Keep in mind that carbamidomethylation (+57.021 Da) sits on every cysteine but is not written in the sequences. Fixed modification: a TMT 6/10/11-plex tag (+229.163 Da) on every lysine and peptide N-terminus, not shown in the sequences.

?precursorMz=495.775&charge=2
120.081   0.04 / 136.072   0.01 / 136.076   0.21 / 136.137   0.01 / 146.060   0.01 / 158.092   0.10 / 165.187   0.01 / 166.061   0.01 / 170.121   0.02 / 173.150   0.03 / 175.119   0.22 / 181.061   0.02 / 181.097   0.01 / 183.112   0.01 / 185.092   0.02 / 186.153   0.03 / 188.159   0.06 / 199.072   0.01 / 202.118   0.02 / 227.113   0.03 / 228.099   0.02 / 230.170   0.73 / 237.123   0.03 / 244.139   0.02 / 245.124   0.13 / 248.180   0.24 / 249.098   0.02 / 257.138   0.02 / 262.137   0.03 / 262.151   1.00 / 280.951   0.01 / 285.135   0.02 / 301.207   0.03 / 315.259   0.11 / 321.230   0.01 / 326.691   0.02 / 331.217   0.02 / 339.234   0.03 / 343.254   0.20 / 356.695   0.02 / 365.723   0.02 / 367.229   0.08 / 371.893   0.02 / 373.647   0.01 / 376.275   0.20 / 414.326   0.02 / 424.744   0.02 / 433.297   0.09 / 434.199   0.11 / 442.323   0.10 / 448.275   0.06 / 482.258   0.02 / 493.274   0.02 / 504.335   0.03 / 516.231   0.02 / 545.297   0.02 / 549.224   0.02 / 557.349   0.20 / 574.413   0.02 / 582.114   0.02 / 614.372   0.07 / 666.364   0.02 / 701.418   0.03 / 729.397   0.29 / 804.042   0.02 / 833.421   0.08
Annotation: y1+ +R at 175.119, y2+ +S at 262.151, y4+ +GD at 434.199, y5+ +D at 549.224, b1+ +L at 343.254, b2+ +V at 442.323, b3+ +D at 557.349, b4+ +G at 614.372, b5+ +D at 729.397, y1-NH3+ at 158.092, y2-H2O+ at 244.139, y2-NH3+ at 245.124, a1+ at 315.259, a2+ at 414.326, intact tag at 230.170
Candidate: LVDGDSR
Match confidence: very high, 98%
Competing matches: none close
Modifications: only the fixed ones
Chemical formula: C38[13C]4H72N11[15N]O15
Theoretical neutral mass: 989.5345 Da
Explained intensity: 64%
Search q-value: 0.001
Observed mass: 989.535 Da
Order not fixed by the main ion series: none

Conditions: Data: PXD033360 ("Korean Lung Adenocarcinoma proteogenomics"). Taxon: Homo sapiens. Digestion: trypsin. The instrument was Q Exactive, and the fragmentation method was HCD.